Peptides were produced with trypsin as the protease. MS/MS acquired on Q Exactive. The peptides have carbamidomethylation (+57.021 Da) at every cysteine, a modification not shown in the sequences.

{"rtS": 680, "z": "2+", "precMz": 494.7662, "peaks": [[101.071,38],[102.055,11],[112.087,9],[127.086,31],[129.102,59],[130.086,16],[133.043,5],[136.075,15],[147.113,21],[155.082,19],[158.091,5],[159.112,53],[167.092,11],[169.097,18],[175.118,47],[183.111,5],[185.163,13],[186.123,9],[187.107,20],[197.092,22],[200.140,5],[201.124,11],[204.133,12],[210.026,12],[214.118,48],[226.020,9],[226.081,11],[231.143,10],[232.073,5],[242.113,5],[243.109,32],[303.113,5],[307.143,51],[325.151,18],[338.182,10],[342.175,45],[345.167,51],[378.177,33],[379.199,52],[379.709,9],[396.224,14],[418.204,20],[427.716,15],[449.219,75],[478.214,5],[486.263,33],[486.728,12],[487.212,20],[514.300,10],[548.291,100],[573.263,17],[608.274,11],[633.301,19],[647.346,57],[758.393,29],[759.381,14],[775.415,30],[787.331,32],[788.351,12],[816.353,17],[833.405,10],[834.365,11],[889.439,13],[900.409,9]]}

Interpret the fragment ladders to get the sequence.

The 2+ precursor at m/z 494.7662 corresponds to a neutral mass of 987.518 Da.

y series | from C-terminus | start H2O + H+ (19.018):
y1 147.113: +128.095 = K
y2 307.143: +160.030 = C(+57.02)
y3 378.177: +71.034 = A
y4 449.219: +71.042 = A
y5 548.291: +99.072 = V
y6 647.346: +99.055 = V
y7 775.415: +128.069 = Q
y8 889.439: +114.024 = N
Gap between the last y ion and the whole peptide (MH+): 99.09 = V

b series, read from the N-terminus, beginning at a proton (1.007):
b2 214.118: +213.111 = a gap consistent with G + R, or N + V
b3 342.175: +128.057 = Q

Result: VNQVVAACK, 987.517 Da (calculated).

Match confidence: 0.99
Assignments:
147.113 → y(1) +K
307.143 → y(2) +C
378.177 → y(3) +A
449.219 → y(4) +A
548.291 → y(5) +V
647.346 → y(6) +V
775.415 → y(7) +Q
889.439 → y(8) +N
214.118 → b(2) +VN
342.175 → b(3) +Q
129.102 → y(1)-H2O
130.086 → y(1)-NH3
758.393 → y(7)-NH3
197.092 → b(2)-NH3
325.151 → b(3)-NH3
186.123 → a(2)
303.113 → internal AAC
101.071 → imm Q
133.043 → imm C(cam)